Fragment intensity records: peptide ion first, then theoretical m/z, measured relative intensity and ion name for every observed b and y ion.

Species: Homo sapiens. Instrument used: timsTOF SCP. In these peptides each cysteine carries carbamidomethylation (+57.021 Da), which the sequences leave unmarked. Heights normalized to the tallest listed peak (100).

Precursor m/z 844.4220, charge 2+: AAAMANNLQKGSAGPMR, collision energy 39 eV
531.271 100 y5
618.303 87 y6
644.282 72 b7
675.324 79 y7
931.478 77 y9
1343.685 38 y13

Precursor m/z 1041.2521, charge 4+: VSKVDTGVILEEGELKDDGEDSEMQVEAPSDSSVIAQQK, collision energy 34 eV
403.230 57 y3
450.263 65 b9(2+)
474.267 47 y4
506.806 71 b10(2+)
580.301 100 y11(2+)
587.351 58 y5
615.820 65 y12(2+)
680.341 36 y13(2+)
686.420 41 y6
729.875 85 y14(2+)
773.452 8 y7
786.436 76 b8
860.484 37 y8
975.511 33 y9
1159.595 49 y11

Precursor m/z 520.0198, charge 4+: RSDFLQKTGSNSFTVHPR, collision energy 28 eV
254.653 42 y4(2+)
272.172 25 y2
359.167 33 b3
409.231 100 y3
479.249 26 y8(2+)
488.764 41 b8(2+)
506.236 80 b4
508.299 38 y4
551.275 38 y10(2+)
609.347 77 y5
617.812 32 b11(2+)
619.320 15 b5
661.328 34 b12(2+)
665.847 29 y12(2+)
747.378 39 b6
756.415 20 y6
785.386 24 b14(2+)
786.418 42 y14(2+)
843.447 26 y7
859.952 20 y15(2+)
875.473 48 b7
1033.542 30 b9

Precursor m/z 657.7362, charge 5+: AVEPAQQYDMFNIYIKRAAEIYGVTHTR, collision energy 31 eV
257.640 91 y4(2+)
397.208 69 b4
514.273 31 y4
613.342 14 y5
670.363 100 y6
724.362 95 b7
807.957 77 y14(2+)
833.426 67 y7
889.489 51 y15(2+)
946.510 27 y8
1336.662 10 b23(2+)

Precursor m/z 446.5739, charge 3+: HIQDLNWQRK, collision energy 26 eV
251.150 35 b2
303.214 5 y2
366.201 7 y5(2+)
379.209 44 b3
422.743 21 y6(2+)
431.272 42 y3
454.225 9 b7(2+)
494.236 100 b4
544.286 26 y8(2+)
600.828 16 y9(2+)
607.320 17 b5
617.352 57 y4
721.363 18 b6
731.395 22 y5
844.479 19 y6
959.506 11 y7
1087.564 16 y8

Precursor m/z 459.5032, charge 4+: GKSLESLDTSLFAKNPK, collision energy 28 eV
244.166 75 y2
409.250 81 y7(2+)
486.303 57 y4
503.290 49 y9(2+)
515.282 39 b5
557.341 73 y5
560.803 100 y10(2+)
566.298 57 b11(2+)
602.314 11 b6
660.862 74 y12(2+)
704.409 56 y6
715.398 40 b7
817.493 14 y7
904.525 80 y8

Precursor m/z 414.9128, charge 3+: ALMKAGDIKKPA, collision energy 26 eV
278.694 72 y5(2+)
315.203 100 y3
316.169 41 b3
364.719 57 y7(2+)
400.237 42 y8(2+)
443.298 48 y4
444.264 36 b4
464.285 61 y9(2+)
515.301 49 b5
529.805 22 y10(2+)
556.382 79 y5
586.347 39 y11(2+)
687.349 43 b7
728.430 24 y7
799.467 35 y8
927.562 20 y9
928.528 18 b9

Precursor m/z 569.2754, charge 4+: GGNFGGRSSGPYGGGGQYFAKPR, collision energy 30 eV
229.093 19 b3
272.172 43 y2
309.690 19 y5(2+)
376.162 15 b4
391.221 11 y6(2+)
400.267 35 y3
433.183 12 b5
439.199 13 b10(2+)
455.251 24 y7(2+)
471.304 100 y4
483.761 33 y8(2+)
490.204 20 b6
512.272 17 y9(2+)
540.783 17 y10(2+)
569.257 10 b12(2+)
569.294 38 y11(2+)
618.372 62 y5
646.306 10 b7
650.825 35 y12(2+)
683.300 11 b16(2+)
699.352 24 y13(2+)
733.338 13 b8
747.329 2 b17(2+)
781.436 47 y6
820.370 13 b9
877.391 25 b10
909.494 13 y7
949.966 11 y19(2+)
966.516 12 y8
974.444 13 b11
1023.537 14 y9
1080.522 14 y21(2+)
1080.558 10 y10
1137.507 5 b12
1137.580 10 y11

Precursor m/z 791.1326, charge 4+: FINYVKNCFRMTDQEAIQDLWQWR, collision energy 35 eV
261.160 51 b2
361.198 28 y2
375.203 62 b3
489.257 52 y3
516.257 72 y7(2+)
538.266 53 b4
637.334 42 b5
675.336 82 y4
737.360 94 b11(2+)
765.429 72 b6
788.420 46 y5
844.905 65 y13(2+)
845.397 78 b13(2+)
879.472 23 b7
903.447 100 y6
909.427 76 b14(2+)
910.425 54 y14(2+)
973.948 42 b15(2+)
1009.467 49 b16(2+)
1031.506 21 y7
1066.009 52 b17(2+)

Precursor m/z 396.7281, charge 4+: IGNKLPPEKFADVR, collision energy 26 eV
274.187 100 y2
285.156 66 b3
389.214 43 y3
413.251 32 b4
432.732 7 y7(2+)
460.251 7 y4
526.335 69 b5
529.785 50 y9(2+)
607.320 65 y5
735.415 29 y6
1058.563 15 y9

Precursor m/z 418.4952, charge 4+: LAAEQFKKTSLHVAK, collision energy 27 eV
317.218 76 y3
378.224 11 y7(2+)
385.208 60 b4
454.277 74 y4
506.319 49 y9(2+)
643.883 94 y11(2+)
654.393 62 y6
743.922 100 y13(2+)
755.441 21 y7
883.536 45 y8

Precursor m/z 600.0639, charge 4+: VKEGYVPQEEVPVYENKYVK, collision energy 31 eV
357.213 25 b3
409.245 13 y3
451.243 22 b8(2+)
537.340 25 y4
570.308 100 y9(2+)
577.298 39 b5
651.382 29 y5
676.366 10 b6
684.364 51 y11(2+)
773.419 60 b7
780.425 44 y6
812.914 32 y13(2+)
901.478 36 b8
943.488 40 y7
1139.609 31 y9
1149.586 23 y19(2+)

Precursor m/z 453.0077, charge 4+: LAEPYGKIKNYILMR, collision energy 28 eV
419.243 56 y3
532.328 78 y4
618.368 71 y10(2+)
695.391 62 y5
699.900 100 y11(2+)
748.426 94 y12(2+)
809.434 65 y6
937.529 78 y7
1050.613 87 y8
1235.729 94 y10

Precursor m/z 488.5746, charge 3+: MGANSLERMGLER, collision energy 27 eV
260.106 8 b3
304.162 11 y2
374.149 7 b4
381.208 12 y6(2+)
417.246 5 y3
445.729 20 y7(2+)
474.267 8 y4
502.271 14 y8(2+)
545.787 29 y9(2+)
574.265 7 b6
602.809 26 y10(2+)
605.308 16 y5
638.327 17 y11(2+)
666.838 100 y12(2+)
761.409 5 y6
859.409 3 b8
890.451 5 y7
1003.535 4 y8
1090.567 3 y9